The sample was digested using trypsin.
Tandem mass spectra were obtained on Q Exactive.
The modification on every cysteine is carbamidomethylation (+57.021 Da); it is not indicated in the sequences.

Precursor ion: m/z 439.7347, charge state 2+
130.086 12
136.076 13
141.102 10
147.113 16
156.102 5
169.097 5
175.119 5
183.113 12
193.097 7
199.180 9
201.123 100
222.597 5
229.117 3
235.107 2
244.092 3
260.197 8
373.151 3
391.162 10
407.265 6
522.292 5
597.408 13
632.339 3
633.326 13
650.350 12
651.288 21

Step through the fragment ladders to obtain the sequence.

The 2+ precursor ion, m/z 439.7347, has neutral mass 877.455 Da.

Stepping through the y ions from the C-terminus, beginning from water plus a proton (19.018):
y1 147.113: +128.095 = K
y2 260.197: +113.084 = L/I
y3 407.265: +147.068 = F
y4 522.292: +115.027 = D
y5 650.350: +128.058 = Q
Spacing between the final y ion and MH+: 228.11 = perhaps D + L/I, or E + V, or M + P (order unknown)

Partial sequence: <228.11>QDFLK. I and L are not distinguished.

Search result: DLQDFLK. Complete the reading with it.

DL accounts for the 228.11 gap (calc. 228.111).
The whole peptide comes to 877.455 Da, against 877.455 measured.

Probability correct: 95%
Fragment matches: a2 at 201.123; y1 at 147.113; y5-NH3 at 633.326; y1-NH3 at 130.086; y5 at 650.350; int(QDF) at 391.162; y2 at 260.197; y3 at 407.265; y4 at 522.292; int(QD) at 244.092; b2 at 229.117; y5-H2O at 632.339